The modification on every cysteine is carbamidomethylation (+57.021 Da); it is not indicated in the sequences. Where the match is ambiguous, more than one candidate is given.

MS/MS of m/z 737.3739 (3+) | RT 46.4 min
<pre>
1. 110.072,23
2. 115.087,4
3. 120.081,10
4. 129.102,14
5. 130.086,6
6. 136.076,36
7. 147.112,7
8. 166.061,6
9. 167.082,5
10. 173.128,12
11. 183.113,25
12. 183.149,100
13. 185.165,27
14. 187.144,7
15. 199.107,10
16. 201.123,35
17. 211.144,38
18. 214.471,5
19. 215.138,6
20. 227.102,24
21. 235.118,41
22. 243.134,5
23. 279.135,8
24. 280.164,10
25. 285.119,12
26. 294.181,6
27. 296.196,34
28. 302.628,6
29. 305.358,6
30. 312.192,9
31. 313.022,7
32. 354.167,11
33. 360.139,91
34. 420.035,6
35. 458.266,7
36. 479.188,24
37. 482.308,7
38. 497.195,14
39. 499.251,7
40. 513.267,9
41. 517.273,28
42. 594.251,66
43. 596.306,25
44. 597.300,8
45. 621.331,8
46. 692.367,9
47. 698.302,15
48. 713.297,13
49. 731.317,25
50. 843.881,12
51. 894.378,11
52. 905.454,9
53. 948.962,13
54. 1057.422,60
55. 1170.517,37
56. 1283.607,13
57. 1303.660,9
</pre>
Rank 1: LSIPITSNTLIYYHPHPED
Estimated confidence: 0.99
PTMs: none
Molecular formula: C102H152N24O31
Intensity explained: 74%
Residues whose order the peaks leave open: L1-S2, P4-I5, T6-T9, P17-D19
Assignments:
m/z 360.139: y3
m/z 497.195: y4
m/z 594.251: y5
m/z 731.317: y6
m/z 894.378: y7
m/z 1057.422: y8
m/z 1170.517: y9
m/z 1283.607: y10
m/z 843.881: y14^2+
m/z 948.962: y16^2+
m/z 201.123: b2
m/z 479.188: y4-H2O
m/z 713.297: y6-H2O
m/z 183.113: b2-H2O
m/z 296.196: b3-H2O
m/z 173.128: a2
m/z 183.149: internal-IP-CO
m/z 187.144: internal-IT-CO
m/z 199.107: internal-PE-CO
m/z 211.144: internal-IP
m/z 215.138: internal-IT
m/z 227.102: internal-PE
m/z 235.118: internal-HP
m/z 294.181: internal-PIT-H2O
m/z 312.192: internal-PIT
m/z 513.267: internal-PITSN
m/z 110.072: immonium H
m/z 136.076: immonium Y

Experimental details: The sample material stems from Homo sapiens. Fragmentation mode: HCD.